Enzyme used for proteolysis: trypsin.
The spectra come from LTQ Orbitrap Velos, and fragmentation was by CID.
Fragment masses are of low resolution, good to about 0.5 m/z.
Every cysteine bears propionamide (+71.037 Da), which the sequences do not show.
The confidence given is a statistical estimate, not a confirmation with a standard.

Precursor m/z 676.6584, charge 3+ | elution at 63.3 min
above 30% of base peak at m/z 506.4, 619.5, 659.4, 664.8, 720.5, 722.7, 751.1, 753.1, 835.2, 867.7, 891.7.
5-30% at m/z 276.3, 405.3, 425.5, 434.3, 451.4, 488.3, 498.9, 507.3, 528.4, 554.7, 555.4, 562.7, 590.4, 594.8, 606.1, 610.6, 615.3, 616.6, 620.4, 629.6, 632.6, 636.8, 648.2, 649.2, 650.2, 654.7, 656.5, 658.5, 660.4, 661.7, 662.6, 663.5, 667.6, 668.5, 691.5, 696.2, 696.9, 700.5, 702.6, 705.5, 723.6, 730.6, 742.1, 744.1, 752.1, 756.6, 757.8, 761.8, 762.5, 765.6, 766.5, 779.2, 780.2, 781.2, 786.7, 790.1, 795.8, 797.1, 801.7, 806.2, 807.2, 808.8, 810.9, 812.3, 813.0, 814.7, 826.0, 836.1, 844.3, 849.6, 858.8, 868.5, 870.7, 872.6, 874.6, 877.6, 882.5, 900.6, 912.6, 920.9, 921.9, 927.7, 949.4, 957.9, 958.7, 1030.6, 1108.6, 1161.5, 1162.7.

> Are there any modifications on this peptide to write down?
Negative.

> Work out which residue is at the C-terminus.
Arginine, R.

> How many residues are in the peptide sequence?
Number of residues: 18.

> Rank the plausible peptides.
  IDIGETTQDGMFTLTETR: confident, 99%

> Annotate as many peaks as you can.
{"y2": 276.3, "y3": 405.3, "y4": 506.4, "y4 iso1": 507.3, "b5 or y9(2+)": 528.4, "y5": 619.5, "y5 iso1": 620.4, "y12(2+)": 700.5, "b13(2+)": 705.5, "y6": 720.5, "b7": 730.6, "y13(2+)": 751.1, "b14-H2O(2+)": 753.1, "y7": 867.7, "y7 iso1": 868.5, "y16-H2O(2+)": 891.7, "y16(2+)": 900.6, "b17(2+)": 927.7, "b10": 1030.6, "b11": 1161.5, "b11 iso1": 1162.7}

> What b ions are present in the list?
b7, b10, b11, b13 and b17.

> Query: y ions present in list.
y2, y3, y4, y5, y6, y7, y12, y13 and y16.